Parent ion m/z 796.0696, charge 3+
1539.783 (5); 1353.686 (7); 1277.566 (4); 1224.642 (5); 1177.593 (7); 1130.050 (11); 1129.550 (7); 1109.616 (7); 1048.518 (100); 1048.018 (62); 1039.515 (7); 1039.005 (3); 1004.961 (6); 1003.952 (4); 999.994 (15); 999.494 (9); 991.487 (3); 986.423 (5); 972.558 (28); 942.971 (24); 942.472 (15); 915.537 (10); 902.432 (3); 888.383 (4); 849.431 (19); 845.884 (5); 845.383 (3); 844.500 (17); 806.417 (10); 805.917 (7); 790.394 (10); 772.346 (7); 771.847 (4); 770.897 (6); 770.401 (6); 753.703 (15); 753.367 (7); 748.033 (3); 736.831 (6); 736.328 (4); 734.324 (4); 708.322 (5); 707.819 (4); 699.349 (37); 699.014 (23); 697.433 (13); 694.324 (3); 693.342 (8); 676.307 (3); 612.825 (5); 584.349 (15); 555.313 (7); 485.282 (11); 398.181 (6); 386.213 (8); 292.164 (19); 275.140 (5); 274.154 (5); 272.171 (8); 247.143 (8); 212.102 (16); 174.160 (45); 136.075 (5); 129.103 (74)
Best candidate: KYPNWSASVEDHGAFLVVNPR
Estimated probability: 99%
Could also be: none found
PTMs: none
Explained intensity: 78%
Bond coverage: 18 of 20
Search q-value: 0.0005
Precursor neutral mass: 2385.187 Da
Residues whose order the peaks leave open: S8-V9, P20-R21
Labelled peaks:
- 136.075: imm. Y
- 212.102: int PN
- 272.171: y2
- 274.154: b2-H2O
- 275.140: b2-NH3
- 292.164: b2
- 386.213: y3
- 398.181: int PNW
- 485.282: y4
- 555.313: y10++
- 584.349: y5
- 612.825: y11++
- 697.433: y6
- 699.014: y19+++
- 699.349: y19+++ isotope
- 707.819: b12++
- 708.322: b12++ isotope
- 736.328: b13++
- 736.831: b13++ isotope
- 753.367: y20+++
- 753.703: y20+++ isotope
- 770.401: y14++
- 770.897: y14++ isotope
- 771.847: b14++
- 772.346: b14++ isotope
- 790.394: parent-NH3+++
- 805.917: y15++
- 806.417: y15++ isotope
- 844.500: y7
- 845.383: b15++
- 845.884: b15++ isotope
- 849.431: y16++
- 915.537: y8
- 942.472: y17++
- 942.971: y17++ isotope
- 972.558: y9
- 999.494: y18++
- 999.994: y18++ isotope
- 1039.005: y19-H2O++
- 1039.515: y19-H2O++ isotope
- 1048.018: y19++
- 1048.518: y19++ isotope
- 1109.616: y10
- 1129.550: y20++
- 1130.050: y20++ isotope
- 1224.642: y11
- 1277.566: b11
- 1353.686: y12
- 1539.783: y14

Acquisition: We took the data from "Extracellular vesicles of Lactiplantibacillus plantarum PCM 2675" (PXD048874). The sample: organism: Lactiplantibacillus plantarum; strain: PCM 2675; material: extracellular vesicles; medium: MRS agar. Digested with trypsin. Measured on Q Exactive HF.